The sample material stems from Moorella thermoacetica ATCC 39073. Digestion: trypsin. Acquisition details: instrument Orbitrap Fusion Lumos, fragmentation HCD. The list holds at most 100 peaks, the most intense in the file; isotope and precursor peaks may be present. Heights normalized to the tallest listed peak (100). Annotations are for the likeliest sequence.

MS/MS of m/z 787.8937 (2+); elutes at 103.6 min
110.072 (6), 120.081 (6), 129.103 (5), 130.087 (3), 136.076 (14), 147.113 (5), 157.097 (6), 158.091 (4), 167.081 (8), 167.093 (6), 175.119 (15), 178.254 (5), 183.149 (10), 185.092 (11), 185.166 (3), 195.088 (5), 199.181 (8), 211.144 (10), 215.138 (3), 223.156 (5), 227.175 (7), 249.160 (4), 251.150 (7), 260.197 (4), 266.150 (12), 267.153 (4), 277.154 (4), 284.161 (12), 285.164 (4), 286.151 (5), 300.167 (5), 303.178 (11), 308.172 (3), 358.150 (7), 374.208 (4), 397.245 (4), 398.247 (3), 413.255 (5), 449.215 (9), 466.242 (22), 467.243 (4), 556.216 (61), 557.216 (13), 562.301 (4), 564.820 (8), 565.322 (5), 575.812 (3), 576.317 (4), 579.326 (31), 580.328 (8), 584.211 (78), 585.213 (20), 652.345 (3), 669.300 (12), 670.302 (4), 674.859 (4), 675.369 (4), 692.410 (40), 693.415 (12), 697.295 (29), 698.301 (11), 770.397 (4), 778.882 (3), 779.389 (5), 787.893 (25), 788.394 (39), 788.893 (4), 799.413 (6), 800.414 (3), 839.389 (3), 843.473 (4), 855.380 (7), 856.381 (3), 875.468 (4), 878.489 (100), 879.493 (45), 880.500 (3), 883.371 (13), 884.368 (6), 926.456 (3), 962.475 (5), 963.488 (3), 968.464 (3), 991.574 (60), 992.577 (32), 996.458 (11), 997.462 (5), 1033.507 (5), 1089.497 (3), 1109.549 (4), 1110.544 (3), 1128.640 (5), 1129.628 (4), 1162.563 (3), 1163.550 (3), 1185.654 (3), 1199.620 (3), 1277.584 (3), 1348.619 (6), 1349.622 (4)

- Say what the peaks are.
  175.119: y1
303.178: y3
466.242: y4
579.326: y5
692.410: y6
878.489: y7
991.574: y8
1128.640: y9
564.820: y9++
1185.654: y10
674.859: y11++
584.211: b5
697.295: b6
883.371: b7
996.458: b8
1109.549: b9
158.091: y1-NH3
286.151: y3-NH3
449.215: y4-NH3
562.301: y5-NH3
556.216: a5
669.300: a6
855.380: a7
968.464: a8
778.882: prec-H2O++
787.893: prec++
167.093: GH-CO internal
195.088: GH internal
199.181: II-CO internal
223.156: HL-CO internal
227.175: II internal
249.160: IY-CO internal
251.150: HL internal
277.154: IY internal
308.172: GHL internal
358.150: YGH internal
413.255: LWI internal
576.317: WIIY internal
110.072: immonium H
136.076: immonium Y
467.243: y4 isotope
557.216: a5 isotope
565.322: y9++ isotope
580.328: y5 isotope
585.213: b5 isotope
670.302: a6 isotope
693.415: y6 isotope
698.301: b6 isotope
779.389: prec-H2O++ isotope
788.394: prec++ isotope
788.893: prec++ 2nd isotope
856.381: a7 isotope
879.493: y7 isotope
880.500: y7 2nd isotope
884.368: b7 isotope
992.577: y8 isotope
997.462: b8 isotope
1110.544: b9 isotope

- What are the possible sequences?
  (pyro)-QDYGHLWIIYGAR (very high)

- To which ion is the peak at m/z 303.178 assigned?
  m/z 303.178: y3, the last 3 residues (GAR), charge 1+.

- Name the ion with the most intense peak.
  Assignment for m/z 878.489: y7, i.e. the last 7 residues (WIIYGAR), charge 1+.

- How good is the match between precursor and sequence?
  The calculated m/z comes out at 787.8912, for an error of +3.2 ppm.

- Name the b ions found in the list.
  b5, b6, b7, b8 and b9.